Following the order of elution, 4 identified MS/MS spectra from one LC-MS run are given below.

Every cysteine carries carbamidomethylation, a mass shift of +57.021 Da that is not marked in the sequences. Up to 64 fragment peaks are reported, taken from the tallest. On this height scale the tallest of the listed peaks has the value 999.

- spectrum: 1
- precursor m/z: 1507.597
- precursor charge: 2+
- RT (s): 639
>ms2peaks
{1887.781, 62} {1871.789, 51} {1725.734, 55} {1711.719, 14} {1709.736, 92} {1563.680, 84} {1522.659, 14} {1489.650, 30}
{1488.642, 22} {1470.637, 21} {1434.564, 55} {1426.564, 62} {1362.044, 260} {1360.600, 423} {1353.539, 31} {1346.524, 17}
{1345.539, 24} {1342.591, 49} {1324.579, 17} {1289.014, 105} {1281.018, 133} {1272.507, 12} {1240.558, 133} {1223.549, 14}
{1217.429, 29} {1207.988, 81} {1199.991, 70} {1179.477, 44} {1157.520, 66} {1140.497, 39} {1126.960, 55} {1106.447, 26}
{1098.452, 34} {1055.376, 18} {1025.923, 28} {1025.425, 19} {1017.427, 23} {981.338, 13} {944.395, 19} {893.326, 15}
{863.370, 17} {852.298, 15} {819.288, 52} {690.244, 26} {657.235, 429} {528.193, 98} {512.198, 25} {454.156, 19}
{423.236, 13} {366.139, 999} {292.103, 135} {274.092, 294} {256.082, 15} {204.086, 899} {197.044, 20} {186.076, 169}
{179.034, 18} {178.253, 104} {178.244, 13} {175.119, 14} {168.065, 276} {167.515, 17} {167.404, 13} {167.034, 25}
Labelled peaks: y1 (175.119), y3 (423.236), ox HexNAc-2H2O (168.065), ox HexNAc-H2O (186.076), ox HexNAc (204.086), ox NeuAc-H2O (274.092), ox NeuAc (292.103), ox HexHexNAc (366.139), ox HexHexNAcFuc (512.198), ox Hex2HexNAc (528.193), ox HexHexNAcNeuAc (657.235), Y2+Fuc^2 (863.370), Y1+Fuc (1522.659), Y2+Fuc (1725.734)
Ranking:
* EEQYNSTFR, glycosylated (about 1841 Da of glycan, composition uncertain) (0.90)

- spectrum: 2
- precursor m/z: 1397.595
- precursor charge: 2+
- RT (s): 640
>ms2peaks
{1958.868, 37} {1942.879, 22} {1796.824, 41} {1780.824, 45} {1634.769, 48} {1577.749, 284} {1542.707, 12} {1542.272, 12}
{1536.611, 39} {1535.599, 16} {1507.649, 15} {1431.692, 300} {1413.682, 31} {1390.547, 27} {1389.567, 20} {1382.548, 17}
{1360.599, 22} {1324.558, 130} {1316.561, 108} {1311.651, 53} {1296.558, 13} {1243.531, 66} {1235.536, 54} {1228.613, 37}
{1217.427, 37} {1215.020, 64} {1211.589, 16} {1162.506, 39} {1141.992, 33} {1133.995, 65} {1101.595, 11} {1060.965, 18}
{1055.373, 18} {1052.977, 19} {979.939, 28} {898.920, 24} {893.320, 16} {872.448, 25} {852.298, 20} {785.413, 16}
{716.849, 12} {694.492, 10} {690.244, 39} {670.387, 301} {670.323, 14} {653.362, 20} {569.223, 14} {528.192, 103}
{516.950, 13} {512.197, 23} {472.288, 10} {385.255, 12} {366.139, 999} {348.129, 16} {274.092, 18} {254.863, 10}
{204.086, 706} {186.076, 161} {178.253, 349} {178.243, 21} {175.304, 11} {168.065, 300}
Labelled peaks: y3 (385.255), y4 (472.288), y6 (670.387), y7 (785.413), y8 (872.448), y6-NH3 (653.362), ox HexNAc-2H2O (168.065), ox HexNAc-H2O (186.076), ox HexNAc (204.086), ox HexHexNAc (366.139), ox HexHexNAcFuc (512.197), ox Hex2HexNAc (528.192), Y3^2 (898.920), Y4^2 (979.939), Y5^2 (1060.965), Y0 (1228.613), Y1 (1431.692), Y1+Fuc (1577.749), Y2 (1634.769), Y2+Fuc (1780.824), Y3 (1796.824), Y4 (1958.868)
Ranking:
* EN(HexNAc3Hex5Fuc1)ISDPTSPLR (0.90)
Bonds covered: 5 of 10

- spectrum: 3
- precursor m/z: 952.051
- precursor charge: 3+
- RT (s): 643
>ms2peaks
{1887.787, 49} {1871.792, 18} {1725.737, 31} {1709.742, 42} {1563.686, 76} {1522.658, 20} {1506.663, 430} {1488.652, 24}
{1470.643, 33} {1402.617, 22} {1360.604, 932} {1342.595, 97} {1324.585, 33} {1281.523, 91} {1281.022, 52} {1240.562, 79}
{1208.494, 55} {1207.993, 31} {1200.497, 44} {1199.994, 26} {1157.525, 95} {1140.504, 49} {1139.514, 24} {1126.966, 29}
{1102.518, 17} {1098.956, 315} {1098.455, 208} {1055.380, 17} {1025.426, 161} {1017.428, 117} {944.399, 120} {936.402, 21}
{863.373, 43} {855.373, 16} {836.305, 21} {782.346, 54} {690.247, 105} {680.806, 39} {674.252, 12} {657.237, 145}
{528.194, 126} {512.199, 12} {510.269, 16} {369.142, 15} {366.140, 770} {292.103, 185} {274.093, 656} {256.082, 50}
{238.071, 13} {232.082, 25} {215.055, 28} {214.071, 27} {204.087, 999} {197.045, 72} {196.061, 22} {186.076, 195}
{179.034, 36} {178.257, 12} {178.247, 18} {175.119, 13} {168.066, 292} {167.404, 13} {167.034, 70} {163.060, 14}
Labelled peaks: y1 (175.119), y4 (510.269), b3-H2O (369.142), ox HexNAc-2H2O (168.066), ox HexNAc-H2O (186.076), ox HexNAc (204.087), ox NeuAc-H2O (274.093), ox NeuAc (292.103), ox HexHexNAc (366.140), ox HexHexNAcFuc (512.199), ox Hex2HexNAc (528.194), ox HexHexNAcNeuAc (657.237), Y1^2 (680.806), Y2^2 (782.346), Y2+Fuc^2 (855.373), Y3^2 (863.373), Y4^2 (944.399), Y5^2 (1025.426), Y0 (1157.525), Y1 (1360.604), Y1+Fuc (1506.663), Y2 (1563.686), Y2+Fuc (1709.742), Y3 (1725.737), Y4 (1887.787)
Ranking:
* EEQFN(HexNAc3Hex4Fuc1NeuAc1)STFR with an M+2 precursor (0.90)
Bonds covered: 2 of 8

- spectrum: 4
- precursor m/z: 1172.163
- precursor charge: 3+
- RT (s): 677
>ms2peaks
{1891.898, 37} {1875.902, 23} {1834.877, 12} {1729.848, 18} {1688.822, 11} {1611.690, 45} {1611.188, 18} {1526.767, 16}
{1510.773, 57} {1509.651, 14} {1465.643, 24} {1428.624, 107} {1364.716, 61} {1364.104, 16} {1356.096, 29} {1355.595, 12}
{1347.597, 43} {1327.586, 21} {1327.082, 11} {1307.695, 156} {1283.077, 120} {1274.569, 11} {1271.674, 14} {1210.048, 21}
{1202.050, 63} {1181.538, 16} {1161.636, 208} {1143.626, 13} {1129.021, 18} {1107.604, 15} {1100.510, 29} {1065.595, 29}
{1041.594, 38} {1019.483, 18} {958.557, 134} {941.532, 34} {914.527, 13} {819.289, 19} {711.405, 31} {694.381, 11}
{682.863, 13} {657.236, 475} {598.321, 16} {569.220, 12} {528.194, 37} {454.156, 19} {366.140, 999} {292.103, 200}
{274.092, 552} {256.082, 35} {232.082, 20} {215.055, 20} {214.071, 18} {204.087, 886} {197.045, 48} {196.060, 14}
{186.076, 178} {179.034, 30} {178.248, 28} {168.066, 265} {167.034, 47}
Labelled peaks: b6 (598.321), b7 (711.405), b7-NH3 (694.381), ox HexNAc-2H2O (168.066), ox HexNAc-H2O (186.076), ox HexNAc (204.087), ox NeuAc-H2O (274.092), ox NeuAc (292.103), ox HexHexNAc (366.140), ox Hex2HexNAc (528.194), ox HexHexNAcNeuAc (657.236), Y2^2 (682.863), Y0 (958.557), Y1 (1161.636), Y1+Fuc (1307.695), Y2 (1364.716), Y2+Fuc (1510.773), Y3 (1526.767), Y4 (1688.822)
Ranking:
* TPLTAN(HexNAc5Hex5Fuc1NeuAc2)ITK with an M+2 precursor (0.90)
Bonds covered: 2 of 8

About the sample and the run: Source organism: Homo sapiens. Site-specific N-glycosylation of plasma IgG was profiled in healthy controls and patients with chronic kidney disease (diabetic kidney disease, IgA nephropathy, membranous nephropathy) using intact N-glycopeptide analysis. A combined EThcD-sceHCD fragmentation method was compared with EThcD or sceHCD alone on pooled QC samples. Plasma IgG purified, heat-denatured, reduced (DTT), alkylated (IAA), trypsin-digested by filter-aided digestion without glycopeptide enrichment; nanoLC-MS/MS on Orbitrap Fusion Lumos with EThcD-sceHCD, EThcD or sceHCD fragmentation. Enzyme: trypsin. Tandem mass spectra were obtained on Orbitrap Fusion Lumos by means of HCD fragmentation.